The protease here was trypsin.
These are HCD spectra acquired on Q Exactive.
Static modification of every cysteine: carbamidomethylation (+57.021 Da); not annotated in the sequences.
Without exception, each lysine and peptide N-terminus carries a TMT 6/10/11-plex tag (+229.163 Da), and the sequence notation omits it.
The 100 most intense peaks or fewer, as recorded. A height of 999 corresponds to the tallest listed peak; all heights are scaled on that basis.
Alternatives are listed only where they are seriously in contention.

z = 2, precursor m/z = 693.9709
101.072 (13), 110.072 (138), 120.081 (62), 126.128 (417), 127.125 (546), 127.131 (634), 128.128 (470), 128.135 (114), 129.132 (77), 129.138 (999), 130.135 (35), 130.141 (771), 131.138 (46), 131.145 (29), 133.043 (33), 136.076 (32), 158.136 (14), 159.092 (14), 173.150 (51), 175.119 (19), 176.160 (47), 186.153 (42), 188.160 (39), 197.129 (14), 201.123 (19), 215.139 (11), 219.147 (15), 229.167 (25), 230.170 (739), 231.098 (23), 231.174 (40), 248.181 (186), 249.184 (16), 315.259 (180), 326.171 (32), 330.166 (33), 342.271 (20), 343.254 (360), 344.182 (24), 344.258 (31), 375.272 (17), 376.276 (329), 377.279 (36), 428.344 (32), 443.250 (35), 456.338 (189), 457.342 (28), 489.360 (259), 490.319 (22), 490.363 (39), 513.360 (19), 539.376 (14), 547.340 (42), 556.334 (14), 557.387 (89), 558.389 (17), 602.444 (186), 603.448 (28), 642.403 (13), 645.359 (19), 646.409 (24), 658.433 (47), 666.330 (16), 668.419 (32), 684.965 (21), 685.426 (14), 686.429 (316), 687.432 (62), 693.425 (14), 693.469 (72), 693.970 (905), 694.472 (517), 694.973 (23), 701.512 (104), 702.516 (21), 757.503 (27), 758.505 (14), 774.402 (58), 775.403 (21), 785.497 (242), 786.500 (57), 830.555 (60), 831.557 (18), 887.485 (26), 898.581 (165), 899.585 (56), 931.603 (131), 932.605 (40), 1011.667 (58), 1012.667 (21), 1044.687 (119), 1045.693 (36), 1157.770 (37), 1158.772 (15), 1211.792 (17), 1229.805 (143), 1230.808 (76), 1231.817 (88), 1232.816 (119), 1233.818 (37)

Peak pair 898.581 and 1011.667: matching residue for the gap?
The peaks are 113.086 apart, matching leucine or isoleucine (L/I) with residue mass 113.084.

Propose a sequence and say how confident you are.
{"LLTEVILK": "confident, 99%"}

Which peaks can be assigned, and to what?
tag reporter 129.14, precursor²⁺ 693.97, tag reporter 130.14, intact tag 230.17, tag reporter 127.13, tag reporter 127.13, precursor²⁺ iso1 694.47, tag reporter 128.13, tag reporter 126.13, b_1 343.25, y_1 376.28, b_4 686.43, y_2 489.36, b_5 785.50, b_2 456.34, y_3 602.44, a_1 315.26, b_6 898.58, y_6 931.60, y_7 1044.69, tag reporter 128.14, y_4 701.51, b_3 557.39, tag reporter 129.13, b_4 iso1 687.43, y_5 830.56, b_7 1011.67, b_5 iso1 786.50, b_6 iso1 899.59, a_4 658.43, tag reporter 131.14, y_6 iso1 932.61, intact tag iso1 231.17, y_2 iso1 490.36, y_7 iso1 1045.69, y_1 iso1 377.28, int. LTEV 443.25, tag reporter 130.14, int. TEV 330.17, b_4-H2O 668.42, int. LTE-H2O 326.17, a_2 428.34, b_1 iso1 344.26, tag reporter 131.15, y_3 iso1 603.45, b_2 iso1 457.34, a_5 757.50, int. LTE 344.18, precursor²⁺ iso2 694.97, int. TE 231.10, b_7 iso1 1012.67, precursor-H2O²⁺ 684.97, y_4 iso1 702.52, y_5 iso1 831.56, b_3 iso1 558.39, b_3-H2O 539.38, int. LT-H2O 197.13, a_5 iso1 758.51, int. LT 215.14